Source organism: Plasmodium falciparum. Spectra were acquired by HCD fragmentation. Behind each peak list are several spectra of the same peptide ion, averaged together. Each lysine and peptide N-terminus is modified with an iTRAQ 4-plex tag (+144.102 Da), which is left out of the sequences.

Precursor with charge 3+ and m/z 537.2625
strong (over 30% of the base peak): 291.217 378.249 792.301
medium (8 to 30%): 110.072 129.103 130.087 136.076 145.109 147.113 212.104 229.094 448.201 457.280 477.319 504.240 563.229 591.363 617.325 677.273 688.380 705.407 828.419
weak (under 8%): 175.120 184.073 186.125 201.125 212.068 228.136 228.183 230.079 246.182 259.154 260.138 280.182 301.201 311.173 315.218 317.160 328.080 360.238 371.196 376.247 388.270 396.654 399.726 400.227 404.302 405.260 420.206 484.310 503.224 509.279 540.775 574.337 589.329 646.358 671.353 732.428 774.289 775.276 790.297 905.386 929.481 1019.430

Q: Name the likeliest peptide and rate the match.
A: DGMDNDINNVSK
Probability correct: 99%

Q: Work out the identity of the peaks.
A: 378.249 (y2), 792.301 (b6), 291.217 (y1), 563.229 (b4), 145.109 (tag ion), 477.319 (y3), 448.201 (b3), 677.273 (b5), 705.407 (y5), 688.380 (y5-NH3), 229.094 (int(NN)), 591.363 (y4), 420.206 (a3), 260.138 (b1), 905.386 (b7), 775.276 (b6-NH3), 1019.430 (b8), 574.337 (y4-NH3), 317.160 (b2), 228.136 (int(IN)), 230.079 (int(DN)), 360.238 (y2-H2O), 774.289 (b6-H2O)